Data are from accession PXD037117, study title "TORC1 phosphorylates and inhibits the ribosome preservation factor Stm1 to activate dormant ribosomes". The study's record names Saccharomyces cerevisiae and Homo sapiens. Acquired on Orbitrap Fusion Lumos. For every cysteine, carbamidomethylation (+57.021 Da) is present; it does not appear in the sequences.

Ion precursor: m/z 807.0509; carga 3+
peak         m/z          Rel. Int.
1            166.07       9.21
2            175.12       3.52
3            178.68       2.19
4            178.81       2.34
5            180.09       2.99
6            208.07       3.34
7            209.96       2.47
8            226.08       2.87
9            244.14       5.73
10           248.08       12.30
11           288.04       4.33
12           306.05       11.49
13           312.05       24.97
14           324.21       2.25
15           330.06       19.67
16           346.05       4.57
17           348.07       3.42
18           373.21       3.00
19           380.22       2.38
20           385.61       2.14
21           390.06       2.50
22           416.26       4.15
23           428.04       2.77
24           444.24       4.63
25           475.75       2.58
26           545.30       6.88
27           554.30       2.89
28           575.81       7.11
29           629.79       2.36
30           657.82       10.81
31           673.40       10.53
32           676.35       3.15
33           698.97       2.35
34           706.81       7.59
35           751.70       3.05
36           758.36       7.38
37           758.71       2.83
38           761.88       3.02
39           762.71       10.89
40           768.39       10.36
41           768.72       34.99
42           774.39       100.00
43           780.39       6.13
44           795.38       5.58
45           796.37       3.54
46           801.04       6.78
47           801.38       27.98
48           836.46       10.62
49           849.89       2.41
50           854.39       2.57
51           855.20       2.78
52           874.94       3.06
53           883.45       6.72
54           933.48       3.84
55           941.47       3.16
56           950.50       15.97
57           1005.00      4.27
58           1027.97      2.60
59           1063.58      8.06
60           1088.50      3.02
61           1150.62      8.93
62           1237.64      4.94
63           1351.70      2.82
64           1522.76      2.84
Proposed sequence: RSS[Phospho]KDSGVGNNSSLNYKEQLR [0.80]; RS[Phospho]SKDSGVGNNSSLNYKEQLR [0.10]
Observed mass: 2418.131 Da
Fragment annotation (first sequence):
m/z 774.39: precursor-H3PO4+++
m/z 801.38: precursor-NH3+++
m/z 950.50: y7
m/z 836.46: y6
m/z 673.40: y5
m/z 1150.62: y9
m/z 1063.58: y8
m/z 575.81: y9++
m/z 545.30: y4
m/z 801.04: precursor-H2O+++
m/z 883.45: y16++
m/z 244.14: b2
m/z 1237.64: y10
m/z 1005.00: y18++
m/z 416.26: y3
m/z 933.48: y7-NH3
m/z 175.12: y1
m/z 676.35: y11++
m/z 874.94: y16-NH3++
m/z 761.88: y13++
m/z 1088.50: y19++
m/z 1522.76: y13
m/z 1351.70: y11
m/z 475.75: y7++
m/z 629.79: b13-H3PO4++